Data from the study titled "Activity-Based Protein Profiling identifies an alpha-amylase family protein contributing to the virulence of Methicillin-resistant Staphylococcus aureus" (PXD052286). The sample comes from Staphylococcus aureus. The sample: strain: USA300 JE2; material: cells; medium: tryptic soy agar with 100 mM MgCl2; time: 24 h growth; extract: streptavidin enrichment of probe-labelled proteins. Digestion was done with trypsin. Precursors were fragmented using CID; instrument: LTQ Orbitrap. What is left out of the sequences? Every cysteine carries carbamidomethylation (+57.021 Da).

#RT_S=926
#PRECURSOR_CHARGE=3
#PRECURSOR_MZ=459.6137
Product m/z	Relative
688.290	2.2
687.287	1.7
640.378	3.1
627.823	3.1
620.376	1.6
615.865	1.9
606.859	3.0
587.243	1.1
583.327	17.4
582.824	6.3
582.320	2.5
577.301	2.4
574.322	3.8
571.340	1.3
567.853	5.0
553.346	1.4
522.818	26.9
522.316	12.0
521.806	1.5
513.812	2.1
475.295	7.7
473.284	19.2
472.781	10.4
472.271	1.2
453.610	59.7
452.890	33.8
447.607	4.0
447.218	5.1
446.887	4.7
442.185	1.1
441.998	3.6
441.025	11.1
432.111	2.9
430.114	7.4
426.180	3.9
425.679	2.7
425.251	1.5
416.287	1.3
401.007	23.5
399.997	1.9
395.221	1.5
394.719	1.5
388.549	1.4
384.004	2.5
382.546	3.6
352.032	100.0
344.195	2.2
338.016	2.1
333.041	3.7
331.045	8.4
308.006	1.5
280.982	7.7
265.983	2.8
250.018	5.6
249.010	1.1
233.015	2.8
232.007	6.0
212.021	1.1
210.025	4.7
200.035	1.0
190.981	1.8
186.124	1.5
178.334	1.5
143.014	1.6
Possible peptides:
  EIGKPIVSHVVAK (confidence 80%)
Observed mass: 1375.819 Da
Ions assigned: 416.287: y4, 553.346: y5, 640.378: y6, 475.295: y9 2+, 567.853: y11 2+, 615.865: b12 2+, 620.376: b6-H2O, 472.271: b9-H2O 2+, 521.806: b10-H2O 2+, 571.340: b11-H2O 2+, 606.859: b12-H2O 2+, 453.610: parent-H2O 3+